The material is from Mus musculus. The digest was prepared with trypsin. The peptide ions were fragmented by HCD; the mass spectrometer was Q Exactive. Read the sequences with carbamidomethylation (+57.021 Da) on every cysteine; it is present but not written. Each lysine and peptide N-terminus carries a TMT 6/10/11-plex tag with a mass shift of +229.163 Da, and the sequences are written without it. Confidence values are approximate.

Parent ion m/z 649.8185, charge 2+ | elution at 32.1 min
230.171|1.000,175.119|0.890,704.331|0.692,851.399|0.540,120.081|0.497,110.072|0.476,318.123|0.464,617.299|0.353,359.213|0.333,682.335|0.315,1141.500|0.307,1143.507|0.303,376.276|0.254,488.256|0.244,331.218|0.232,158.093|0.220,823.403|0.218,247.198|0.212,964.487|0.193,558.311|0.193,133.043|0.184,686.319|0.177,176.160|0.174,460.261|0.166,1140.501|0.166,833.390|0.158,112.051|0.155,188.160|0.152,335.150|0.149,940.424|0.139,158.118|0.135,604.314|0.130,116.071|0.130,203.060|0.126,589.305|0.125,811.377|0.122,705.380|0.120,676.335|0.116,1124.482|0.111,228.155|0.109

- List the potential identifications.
  1) EEESFICR (99%)

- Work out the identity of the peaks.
  120.08  imm F
133.04  imm C(cam)
158.09  y1-NH3
175.12  y1
230.17  tag ion
318.12  y2-NH3
331.22  a1
335.15  y2
359.21  b1
460.26  a2
488.26  b2
589.31  a3
617.30  b3
676.34  a4
682.34  y5
686.32  b4-H2O
704.33  b4
811.38  y6
823.40  a5
833.39  b5-H2O
851.40  b5
940.42  y7
964.49  b6

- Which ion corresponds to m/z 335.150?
  m/z 335.150 is identified as y2, representing the last 2 residues (CR), charge 1+.

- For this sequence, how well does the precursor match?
  The error is +3.8 ppm relative to the theoretical m/z of 649.8160.